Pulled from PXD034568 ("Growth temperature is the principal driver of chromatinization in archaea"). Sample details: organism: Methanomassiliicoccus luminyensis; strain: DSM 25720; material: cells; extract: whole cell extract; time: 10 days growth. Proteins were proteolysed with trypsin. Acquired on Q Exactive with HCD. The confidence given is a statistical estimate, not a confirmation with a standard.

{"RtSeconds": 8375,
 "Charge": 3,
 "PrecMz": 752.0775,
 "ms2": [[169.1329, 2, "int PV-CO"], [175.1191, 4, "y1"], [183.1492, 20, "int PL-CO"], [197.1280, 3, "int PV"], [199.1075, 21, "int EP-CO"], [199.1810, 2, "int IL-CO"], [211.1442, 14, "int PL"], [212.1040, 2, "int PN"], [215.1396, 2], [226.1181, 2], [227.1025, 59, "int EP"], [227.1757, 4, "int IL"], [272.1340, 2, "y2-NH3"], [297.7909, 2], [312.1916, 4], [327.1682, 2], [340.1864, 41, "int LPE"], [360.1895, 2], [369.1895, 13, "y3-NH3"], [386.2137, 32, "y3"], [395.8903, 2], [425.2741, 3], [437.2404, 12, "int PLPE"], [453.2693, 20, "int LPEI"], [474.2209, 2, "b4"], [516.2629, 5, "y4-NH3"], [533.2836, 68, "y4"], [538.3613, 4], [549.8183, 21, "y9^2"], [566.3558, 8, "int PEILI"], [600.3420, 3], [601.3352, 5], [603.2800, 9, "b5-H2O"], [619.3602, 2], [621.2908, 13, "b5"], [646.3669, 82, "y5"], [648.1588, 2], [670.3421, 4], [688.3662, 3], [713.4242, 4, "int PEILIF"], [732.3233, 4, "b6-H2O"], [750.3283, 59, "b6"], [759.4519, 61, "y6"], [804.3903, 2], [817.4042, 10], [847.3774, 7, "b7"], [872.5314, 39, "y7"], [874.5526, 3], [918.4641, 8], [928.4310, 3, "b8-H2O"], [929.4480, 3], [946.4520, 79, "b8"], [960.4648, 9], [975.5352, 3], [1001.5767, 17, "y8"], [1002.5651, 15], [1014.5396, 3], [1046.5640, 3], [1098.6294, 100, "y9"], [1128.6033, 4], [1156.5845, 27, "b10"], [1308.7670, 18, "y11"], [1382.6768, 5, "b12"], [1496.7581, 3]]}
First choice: [+42.0106]-STDKFEPVPLPEILIFPNR
Confidence: very high, 99%
Lower-ranked matches: none close
Modifications: acetylation on the N-terminus
Calculated monoisotopic mass: 2253.2045 Da
Source protein: McrD (methyl-coenzyme M reductase operon protein D) (mcrD, A0AAT8XUI9)
Protein positions: 2-20
Residues whose order the peaks leave open: S1-K4, P9-L10, P17-N18